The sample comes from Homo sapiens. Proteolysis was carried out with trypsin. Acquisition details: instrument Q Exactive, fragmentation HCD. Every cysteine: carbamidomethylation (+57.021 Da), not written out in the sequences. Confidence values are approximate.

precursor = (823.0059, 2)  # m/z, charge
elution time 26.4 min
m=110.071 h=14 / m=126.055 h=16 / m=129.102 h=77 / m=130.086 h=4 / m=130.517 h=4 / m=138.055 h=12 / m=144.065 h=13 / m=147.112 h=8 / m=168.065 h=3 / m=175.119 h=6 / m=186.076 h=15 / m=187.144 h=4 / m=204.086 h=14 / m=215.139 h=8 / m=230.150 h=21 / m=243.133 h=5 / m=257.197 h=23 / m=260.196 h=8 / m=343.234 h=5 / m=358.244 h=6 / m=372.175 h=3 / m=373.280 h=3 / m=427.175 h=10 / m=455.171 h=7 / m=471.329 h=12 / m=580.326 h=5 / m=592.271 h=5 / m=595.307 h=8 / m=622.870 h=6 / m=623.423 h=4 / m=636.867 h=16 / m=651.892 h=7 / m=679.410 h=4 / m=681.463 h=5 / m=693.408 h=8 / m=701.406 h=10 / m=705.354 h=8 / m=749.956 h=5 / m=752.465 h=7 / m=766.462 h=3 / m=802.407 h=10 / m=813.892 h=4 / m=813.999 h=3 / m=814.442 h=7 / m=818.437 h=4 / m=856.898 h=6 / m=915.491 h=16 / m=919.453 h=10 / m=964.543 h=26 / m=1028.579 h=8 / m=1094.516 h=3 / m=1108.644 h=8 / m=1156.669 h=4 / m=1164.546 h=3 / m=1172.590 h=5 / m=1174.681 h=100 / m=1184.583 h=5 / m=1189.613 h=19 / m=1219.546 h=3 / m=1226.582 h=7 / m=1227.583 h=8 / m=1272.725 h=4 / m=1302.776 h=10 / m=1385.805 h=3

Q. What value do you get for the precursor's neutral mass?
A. With 1.00728 as the proton mass, (m/z − 1.00728) × 2 = 1643.997 Da.

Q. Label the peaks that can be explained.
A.
- 147.11: y1 +K
- 260.20: y2 +L
- 373.28: y3 +I
- 623.42: y5 +HL
- 752.47: y6 +E
- 964.54: y8 +PD
- 1174.68: y10 +PI
- 1302.78: y11 +K
- 651.89: y11(2+)
- 766.46: y13(2+) +TK
- 215.14: b2 +IT
- 343.23: b3 +K
- 471.33: b4 +K
- 681.46: b6 +PI
- 580.33: b10(2+)
- 1272.73: b11 +L
- 636.87: b11(2+)
- 1385.81: b12 +I
- 693.41: b12(2+)
- 749.96: b13(2+) +L
- 129.10: y1-H2O
- 130.09: y1-NH3
- 1156.67: y10-H2O
- 187.14: a2
- 814.00: parent-H2O(2+)
- 230.15: internal TK
- 257.20: internal KK
- 358.24: internal TKK
- 592.27: internal PDEHL
- 705.35: internal PDEHLI
- 110.07: immonium H

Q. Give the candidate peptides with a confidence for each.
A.
  ITKKPIPDEHLILK (0.99)

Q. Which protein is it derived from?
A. Protein transport protein Sec31A (SEC31A, O94979), residues 1107 to 1120.

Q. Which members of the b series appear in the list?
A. b2, b3, b4, b6, b10, b11, b12 and b13.